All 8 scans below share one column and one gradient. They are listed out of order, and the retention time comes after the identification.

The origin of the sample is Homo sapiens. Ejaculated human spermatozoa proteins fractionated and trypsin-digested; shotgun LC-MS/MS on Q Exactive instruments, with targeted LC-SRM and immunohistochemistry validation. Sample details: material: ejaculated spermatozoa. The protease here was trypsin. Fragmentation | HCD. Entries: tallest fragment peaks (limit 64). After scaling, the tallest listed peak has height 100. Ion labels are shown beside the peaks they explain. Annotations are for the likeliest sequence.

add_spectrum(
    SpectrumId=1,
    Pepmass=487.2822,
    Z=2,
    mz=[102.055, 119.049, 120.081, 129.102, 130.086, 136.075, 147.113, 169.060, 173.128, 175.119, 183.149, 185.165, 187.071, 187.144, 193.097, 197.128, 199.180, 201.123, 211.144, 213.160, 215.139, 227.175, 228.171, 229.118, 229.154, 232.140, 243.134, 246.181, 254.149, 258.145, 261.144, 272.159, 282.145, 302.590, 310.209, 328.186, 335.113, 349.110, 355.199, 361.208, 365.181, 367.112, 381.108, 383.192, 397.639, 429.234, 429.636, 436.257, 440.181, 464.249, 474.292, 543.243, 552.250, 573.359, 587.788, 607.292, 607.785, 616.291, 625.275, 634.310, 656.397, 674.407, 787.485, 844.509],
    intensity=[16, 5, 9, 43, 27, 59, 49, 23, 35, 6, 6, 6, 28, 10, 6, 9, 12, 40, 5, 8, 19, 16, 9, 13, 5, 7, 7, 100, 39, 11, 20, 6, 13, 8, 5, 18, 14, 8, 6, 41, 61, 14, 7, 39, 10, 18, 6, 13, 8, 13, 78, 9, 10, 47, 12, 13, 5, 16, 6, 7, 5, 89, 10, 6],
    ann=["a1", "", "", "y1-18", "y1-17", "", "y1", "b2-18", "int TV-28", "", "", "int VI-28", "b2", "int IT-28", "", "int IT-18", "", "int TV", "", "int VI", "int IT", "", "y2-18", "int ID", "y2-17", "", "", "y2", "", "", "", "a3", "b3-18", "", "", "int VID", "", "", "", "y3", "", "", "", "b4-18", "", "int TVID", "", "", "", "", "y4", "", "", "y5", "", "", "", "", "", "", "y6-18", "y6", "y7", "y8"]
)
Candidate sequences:
  EGITVIDVK (very high)
Recorded at 74.8 min

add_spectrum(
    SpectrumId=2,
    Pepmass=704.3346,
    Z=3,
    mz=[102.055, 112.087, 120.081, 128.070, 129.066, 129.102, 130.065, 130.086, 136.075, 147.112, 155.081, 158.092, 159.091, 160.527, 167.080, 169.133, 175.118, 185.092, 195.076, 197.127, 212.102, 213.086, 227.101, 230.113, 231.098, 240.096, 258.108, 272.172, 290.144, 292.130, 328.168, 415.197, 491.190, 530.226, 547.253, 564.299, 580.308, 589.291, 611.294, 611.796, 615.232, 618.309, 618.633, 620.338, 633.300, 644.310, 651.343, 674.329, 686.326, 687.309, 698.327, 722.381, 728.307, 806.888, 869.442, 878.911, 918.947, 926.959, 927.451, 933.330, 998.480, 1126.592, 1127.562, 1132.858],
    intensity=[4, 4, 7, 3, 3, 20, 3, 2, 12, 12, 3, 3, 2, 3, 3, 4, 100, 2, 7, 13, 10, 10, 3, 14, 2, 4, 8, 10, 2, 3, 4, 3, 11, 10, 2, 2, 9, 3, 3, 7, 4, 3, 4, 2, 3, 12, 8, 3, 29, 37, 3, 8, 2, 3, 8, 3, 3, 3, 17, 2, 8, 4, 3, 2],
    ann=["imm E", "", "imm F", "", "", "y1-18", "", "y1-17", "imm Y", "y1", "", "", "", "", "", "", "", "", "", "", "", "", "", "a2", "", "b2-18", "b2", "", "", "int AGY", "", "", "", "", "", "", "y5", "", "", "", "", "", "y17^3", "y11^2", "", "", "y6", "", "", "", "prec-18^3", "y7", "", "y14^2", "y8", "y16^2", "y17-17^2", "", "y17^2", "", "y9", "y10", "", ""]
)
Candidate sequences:
  QEPGSN[+0.9840]EEIKEFAAGYNVK (very high)
Recorded at 78.9 min

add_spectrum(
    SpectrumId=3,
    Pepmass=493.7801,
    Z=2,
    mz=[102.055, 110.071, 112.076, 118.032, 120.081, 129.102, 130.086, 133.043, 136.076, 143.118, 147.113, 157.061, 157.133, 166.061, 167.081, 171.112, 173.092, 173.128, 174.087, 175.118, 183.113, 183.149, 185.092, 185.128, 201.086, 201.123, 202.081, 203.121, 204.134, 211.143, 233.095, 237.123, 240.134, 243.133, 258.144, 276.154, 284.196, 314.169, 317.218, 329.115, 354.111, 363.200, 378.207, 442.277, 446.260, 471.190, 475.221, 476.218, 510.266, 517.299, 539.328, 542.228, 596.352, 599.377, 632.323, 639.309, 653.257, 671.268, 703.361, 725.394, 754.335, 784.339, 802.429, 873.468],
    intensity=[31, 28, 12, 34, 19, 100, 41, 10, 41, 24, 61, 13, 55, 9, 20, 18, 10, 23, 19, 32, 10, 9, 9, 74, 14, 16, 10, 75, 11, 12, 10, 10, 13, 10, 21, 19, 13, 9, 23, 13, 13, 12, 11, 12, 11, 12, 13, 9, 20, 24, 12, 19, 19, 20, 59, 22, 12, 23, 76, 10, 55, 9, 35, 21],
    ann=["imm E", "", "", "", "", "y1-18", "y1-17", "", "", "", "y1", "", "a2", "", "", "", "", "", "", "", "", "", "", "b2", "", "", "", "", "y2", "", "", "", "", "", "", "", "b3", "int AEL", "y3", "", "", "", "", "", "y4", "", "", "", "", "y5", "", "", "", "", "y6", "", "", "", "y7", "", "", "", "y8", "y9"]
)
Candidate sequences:
  LAVAN[+0.9840]AELGK (very high)
Recorded at 53.6 min

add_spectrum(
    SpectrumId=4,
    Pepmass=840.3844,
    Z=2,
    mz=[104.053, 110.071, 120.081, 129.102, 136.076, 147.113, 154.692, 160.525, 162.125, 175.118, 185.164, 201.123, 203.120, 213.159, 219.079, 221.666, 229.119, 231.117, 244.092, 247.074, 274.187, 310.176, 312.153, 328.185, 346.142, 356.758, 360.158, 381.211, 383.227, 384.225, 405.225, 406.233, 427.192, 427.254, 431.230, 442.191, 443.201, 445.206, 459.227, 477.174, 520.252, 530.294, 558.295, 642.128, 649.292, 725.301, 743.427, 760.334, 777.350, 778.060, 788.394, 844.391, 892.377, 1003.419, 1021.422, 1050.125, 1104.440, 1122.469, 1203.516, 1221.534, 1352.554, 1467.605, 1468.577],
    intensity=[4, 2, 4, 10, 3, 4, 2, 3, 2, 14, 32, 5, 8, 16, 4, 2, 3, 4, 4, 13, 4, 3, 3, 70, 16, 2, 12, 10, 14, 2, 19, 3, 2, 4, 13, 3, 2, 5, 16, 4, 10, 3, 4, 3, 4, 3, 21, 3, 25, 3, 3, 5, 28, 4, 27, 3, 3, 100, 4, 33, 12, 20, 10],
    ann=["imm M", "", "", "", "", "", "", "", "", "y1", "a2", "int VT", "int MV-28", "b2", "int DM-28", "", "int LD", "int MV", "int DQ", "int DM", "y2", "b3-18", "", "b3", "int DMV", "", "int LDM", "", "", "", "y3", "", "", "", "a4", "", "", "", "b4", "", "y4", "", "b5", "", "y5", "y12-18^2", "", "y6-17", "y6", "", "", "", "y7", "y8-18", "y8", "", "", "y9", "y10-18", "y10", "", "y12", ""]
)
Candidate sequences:
  VLDMVTEDQEDMVR (very high)
Recorded at 82.5 min

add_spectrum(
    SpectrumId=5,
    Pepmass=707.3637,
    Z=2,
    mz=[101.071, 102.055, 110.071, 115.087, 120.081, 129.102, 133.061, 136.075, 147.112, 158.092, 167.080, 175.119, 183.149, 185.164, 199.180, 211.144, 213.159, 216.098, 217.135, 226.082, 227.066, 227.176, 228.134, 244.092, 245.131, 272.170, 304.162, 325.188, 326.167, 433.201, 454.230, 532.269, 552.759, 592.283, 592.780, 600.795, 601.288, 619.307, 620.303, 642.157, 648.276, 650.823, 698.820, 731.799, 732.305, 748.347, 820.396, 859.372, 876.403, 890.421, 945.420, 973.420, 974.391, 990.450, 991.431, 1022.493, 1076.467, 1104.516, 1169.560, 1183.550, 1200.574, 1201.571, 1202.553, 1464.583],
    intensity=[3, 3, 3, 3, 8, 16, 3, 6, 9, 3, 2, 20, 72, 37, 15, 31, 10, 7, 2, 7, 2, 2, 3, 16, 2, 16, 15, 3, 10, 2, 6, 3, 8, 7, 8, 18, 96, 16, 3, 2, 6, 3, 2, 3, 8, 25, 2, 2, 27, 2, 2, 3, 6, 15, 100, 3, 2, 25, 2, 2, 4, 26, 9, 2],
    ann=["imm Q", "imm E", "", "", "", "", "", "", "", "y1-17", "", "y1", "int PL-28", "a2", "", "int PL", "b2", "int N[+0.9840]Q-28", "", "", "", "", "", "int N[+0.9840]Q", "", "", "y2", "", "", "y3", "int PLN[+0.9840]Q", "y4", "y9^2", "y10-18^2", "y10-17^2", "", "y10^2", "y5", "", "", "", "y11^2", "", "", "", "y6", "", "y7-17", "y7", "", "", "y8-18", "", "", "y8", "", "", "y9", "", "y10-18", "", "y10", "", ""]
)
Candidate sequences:
  LVPLN[+0.9840]QESVEER (very high)
Recorded at 65.0 min

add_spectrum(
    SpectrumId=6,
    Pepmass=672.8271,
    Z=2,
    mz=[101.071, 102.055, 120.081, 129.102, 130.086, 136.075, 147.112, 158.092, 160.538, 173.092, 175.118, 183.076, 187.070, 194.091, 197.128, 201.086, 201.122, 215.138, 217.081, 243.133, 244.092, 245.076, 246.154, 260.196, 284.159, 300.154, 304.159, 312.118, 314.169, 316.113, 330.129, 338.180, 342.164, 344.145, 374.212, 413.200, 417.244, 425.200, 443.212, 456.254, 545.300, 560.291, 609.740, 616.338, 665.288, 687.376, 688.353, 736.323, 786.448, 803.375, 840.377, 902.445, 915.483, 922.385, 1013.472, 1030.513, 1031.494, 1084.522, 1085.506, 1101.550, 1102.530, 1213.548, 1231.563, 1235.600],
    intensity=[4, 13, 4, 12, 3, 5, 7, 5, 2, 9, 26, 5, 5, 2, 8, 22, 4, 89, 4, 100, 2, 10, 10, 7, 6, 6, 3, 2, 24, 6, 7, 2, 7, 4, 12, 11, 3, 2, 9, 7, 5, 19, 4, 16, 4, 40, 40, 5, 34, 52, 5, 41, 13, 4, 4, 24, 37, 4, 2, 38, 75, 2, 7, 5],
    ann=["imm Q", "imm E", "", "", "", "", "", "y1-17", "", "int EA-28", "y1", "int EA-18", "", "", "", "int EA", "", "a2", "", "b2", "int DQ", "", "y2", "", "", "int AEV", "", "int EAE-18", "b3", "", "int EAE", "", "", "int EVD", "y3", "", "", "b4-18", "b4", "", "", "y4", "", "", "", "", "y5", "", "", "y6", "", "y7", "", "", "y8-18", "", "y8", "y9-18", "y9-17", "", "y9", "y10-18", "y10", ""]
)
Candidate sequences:
  LEAEVDQWQAR (high)
Recorded at 66.6 min

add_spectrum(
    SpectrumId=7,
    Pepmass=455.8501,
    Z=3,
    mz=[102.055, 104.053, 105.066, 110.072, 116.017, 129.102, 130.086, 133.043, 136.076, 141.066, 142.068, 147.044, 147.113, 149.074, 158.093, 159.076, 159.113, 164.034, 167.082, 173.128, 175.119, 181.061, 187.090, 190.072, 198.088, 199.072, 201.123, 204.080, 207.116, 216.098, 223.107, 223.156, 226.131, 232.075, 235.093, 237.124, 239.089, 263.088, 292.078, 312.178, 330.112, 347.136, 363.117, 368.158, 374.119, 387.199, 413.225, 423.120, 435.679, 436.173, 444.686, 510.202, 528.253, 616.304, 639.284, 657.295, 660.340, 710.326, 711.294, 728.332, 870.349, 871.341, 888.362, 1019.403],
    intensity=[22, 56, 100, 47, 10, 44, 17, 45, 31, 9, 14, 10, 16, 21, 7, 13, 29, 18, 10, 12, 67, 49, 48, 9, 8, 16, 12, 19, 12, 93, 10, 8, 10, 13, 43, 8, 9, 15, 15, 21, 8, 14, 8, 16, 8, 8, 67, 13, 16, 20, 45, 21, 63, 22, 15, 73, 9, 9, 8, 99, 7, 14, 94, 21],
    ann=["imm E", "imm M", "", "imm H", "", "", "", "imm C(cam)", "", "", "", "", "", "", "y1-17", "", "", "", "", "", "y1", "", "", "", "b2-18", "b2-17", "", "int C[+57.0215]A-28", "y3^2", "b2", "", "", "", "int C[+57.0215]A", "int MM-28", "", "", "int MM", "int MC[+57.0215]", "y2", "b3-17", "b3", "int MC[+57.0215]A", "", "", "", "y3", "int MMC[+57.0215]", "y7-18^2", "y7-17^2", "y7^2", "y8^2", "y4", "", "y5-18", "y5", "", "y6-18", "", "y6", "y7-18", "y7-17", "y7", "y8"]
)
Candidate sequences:
  SQMMC[+57.0215]AEDTHR (very high)
Recorded at 25.8 min

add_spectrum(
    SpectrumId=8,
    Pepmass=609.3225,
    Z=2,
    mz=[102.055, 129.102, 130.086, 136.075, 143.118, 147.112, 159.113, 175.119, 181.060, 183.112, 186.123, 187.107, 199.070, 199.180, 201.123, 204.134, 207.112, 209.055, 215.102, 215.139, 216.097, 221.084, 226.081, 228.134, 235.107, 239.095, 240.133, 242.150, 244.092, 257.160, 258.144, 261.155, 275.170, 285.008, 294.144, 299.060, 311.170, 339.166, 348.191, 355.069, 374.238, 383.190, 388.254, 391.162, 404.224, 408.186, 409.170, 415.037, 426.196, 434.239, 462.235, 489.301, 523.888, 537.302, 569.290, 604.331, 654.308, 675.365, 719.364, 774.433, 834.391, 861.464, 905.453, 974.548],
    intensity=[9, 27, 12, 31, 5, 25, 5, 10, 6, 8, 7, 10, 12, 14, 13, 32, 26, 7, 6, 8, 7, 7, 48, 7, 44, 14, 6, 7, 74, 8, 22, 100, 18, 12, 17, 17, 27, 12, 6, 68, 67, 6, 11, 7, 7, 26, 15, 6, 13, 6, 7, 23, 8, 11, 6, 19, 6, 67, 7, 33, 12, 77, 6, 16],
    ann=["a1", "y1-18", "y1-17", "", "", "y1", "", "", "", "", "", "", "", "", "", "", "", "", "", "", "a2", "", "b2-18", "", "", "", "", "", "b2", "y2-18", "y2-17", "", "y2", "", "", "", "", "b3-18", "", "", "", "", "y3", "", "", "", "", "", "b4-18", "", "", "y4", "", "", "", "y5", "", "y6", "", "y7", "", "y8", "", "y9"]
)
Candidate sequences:
  ENISVADTLQK (very high)
Recorded at 61.7 min